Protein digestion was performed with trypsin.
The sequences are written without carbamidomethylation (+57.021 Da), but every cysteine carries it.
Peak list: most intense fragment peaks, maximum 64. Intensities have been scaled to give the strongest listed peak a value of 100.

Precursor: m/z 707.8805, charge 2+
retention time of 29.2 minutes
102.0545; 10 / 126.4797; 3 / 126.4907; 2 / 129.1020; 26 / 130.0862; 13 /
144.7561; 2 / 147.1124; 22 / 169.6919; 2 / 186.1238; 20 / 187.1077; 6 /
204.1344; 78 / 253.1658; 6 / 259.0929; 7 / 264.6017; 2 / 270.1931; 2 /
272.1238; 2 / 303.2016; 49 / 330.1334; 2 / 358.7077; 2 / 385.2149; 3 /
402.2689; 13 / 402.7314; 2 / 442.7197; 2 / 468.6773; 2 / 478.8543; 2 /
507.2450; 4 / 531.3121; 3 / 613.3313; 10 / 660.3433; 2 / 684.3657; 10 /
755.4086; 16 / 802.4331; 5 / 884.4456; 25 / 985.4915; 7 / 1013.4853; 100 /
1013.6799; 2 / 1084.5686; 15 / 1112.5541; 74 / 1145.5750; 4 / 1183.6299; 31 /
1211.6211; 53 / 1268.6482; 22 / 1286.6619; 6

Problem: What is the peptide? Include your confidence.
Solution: {"IRDVEAAEEVVGK": "high, 99%"}

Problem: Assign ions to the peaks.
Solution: y_1 147.1124 | y_2 204.1344 | y_3 303.2016 | y_4 402.2689 | y_5 531.3121 | y_6 660.3433 | y_8 802.4331 | y_11 1145.5750 | b_2 270.1931 | b_3 385.2149 | b_5 613.3313 | b_6 684.3657 | b_7 755.4086 | b_8 884.4456 | b_8(2+) 442.7197 | b_9 1013.4853 | b_9(2+) 507.2450 | b_10 1112.5541 | b_11 1211.6211 | b_12 1268.6482 | y_1-H2O 129.1020 | y_1-NH3 130.0862 | y_2-H2O 186.1238 | y_2-NH3 187.1077 | b_2-NH3 253.1658 | a_9 985.4915 | a_11 1183.6299 | EE internal 259.0929 | EAA internal 272.1238 | Imm-E 102.0545

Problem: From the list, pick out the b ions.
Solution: b2, b3, b5, b6, b7, b8, b9, b10, b11 and b12.

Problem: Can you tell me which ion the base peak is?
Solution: The ion b_9 accounts for m/z 1013.4853: the first 9 residues (IRDVEAAEE), charge 1+.

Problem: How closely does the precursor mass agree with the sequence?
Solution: The theoretical value, m/z 707.8805, yields a relative error of +0.1 ppm.